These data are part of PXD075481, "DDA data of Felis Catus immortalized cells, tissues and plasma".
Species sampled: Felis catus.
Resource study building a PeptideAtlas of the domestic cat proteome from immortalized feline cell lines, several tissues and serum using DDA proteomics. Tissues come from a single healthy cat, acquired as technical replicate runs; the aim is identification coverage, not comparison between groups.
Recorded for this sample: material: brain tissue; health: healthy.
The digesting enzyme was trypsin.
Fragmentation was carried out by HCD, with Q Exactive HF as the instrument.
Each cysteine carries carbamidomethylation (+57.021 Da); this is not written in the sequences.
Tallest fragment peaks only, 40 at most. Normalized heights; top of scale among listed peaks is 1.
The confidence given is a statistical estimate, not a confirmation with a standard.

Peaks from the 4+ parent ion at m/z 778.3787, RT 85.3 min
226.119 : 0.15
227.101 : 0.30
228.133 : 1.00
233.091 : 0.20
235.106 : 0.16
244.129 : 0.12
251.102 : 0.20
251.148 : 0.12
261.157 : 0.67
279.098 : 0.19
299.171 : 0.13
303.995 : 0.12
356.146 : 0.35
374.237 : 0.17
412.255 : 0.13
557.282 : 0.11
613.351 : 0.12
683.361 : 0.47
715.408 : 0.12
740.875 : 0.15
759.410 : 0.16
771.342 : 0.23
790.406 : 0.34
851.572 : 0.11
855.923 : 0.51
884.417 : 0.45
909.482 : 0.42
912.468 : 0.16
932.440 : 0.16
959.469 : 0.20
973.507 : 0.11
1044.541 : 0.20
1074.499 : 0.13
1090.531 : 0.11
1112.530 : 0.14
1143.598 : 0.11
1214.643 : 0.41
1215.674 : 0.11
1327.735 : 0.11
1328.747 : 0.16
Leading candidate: LNFNKEGEPEELMVDNWRPAQPLNNR
How sure: fairly confident, 90%
Other contenders: none in contention
Formula: C135H208N40O43S; Theoretical neutral mass: 3109.5040 Da; Explained intensity: 39%; Cleavages seen: 9 of 25; Species: Felis catus
Fragment annotation:
613.351,y5
909.482,y8
683.361,y11²⁺
740.875,y12²⁺
790.406,y13²⁺
855.923,y14²⁺
912.468,y15²⁺
228.133,b2
932.440,b8
356.146,int. EPE